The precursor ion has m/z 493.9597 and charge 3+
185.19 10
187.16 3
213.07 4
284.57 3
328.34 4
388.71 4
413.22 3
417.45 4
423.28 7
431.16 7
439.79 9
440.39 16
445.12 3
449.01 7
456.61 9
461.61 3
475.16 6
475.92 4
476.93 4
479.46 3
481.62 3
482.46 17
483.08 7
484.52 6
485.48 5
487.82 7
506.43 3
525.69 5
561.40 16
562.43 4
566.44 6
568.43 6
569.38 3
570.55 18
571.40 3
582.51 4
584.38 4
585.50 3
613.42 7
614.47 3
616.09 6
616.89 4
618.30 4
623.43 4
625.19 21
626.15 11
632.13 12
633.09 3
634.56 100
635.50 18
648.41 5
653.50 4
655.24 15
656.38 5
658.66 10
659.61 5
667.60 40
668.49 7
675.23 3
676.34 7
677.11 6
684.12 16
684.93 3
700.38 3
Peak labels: y5 = 568.43 | y6 = 655.24 | y10²⁺ = 570.55 | y11²⁺ = 634.56 | y12²⁺ = 684.12 | b2 = 213.07 | b5 = 584.38 | b11²⁺ = 632.13 | b12²⁺ = 667.60 | y10-H2O²⁺ = 561.40 | b12-H2O²⁺ = 658.66 | a2 = 185.19 | y12³⁺ or b8²⁺ = 456.61 | y5 isotope = 569.38 | y6 isotope = 656.38
Ranking:
1. LVKKDQLSHNVAK - firm
Mods: none
Molecular formula: C65H114N20O19
Error: +0.2 ppm
Explained intensity: 48%
Bonds covered: 8 of 12
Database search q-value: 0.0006
Organism: Pisum sativum
Measured neutral mass: 1478.857 Da
Order taken from the database: K4-D5, Q6-L7, H9-V11

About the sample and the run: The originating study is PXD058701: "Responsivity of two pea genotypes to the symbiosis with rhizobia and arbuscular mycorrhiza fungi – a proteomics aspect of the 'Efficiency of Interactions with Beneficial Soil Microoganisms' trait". The sample material stems from Lathyrus oleraceus. Sample details: strain: k-3358 (low responsive); material: root; treatment: Rhizobium leguminosarum bv. viciae RCAM 1026 + arbuscular mycorrhizal fungi; time: 4 weeks growth; medium: non-sterile soil. The digest was prepared with trypsin. Peptides were fragmented with CID and the spectra were recorded on LTQ Orbitrap. Fragment masses are of low resolution, good to about 0.5 m/z.